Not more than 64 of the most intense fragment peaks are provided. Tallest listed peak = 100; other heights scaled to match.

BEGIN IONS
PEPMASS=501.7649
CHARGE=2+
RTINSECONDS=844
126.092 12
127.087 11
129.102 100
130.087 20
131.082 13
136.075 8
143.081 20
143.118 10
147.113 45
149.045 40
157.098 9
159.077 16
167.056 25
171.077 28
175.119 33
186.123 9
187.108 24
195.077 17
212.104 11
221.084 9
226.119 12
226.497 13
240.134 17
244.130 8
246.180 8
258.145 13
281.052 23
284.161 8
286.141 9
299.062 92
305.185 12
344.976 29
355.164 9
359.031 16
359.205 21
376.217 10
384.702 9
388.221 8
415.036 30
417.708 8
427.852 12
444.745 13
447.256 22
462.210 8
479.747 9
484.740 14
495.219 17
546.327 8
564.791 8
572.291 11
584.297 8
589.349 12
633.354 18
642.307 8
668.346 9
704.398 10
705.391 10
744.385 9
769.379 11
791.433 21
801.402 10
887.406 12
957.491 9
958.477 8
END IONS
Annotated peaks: y1 = 147.113, y3 = 305.185, y4 = 376.217, y5 = 447.256, y6 = 546.327, y7 = 633.354, y8 = 704.398, y9 = 791.433, y10(2+) = 444.745, b2 = 212.104, y1-H2O = 129.102, y1-NH3 = 130.087, b2-NH3 = 195.077
ID: NPSASVAAGTK 99%
Mods: none; Molecular formula: C41H71N13O16; Mass error: +1.1 ppm; Explained intensity: 28%; Residues the ladder does not order: G9-T10

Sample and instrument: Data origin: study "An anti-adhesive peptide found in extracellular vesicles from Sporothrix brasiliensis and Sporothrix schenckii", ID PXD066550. This sample is of Sporothrix sp. origin. Protease used: trypsin. These are HCD spectra acquired on Orbitrap Exploris 480.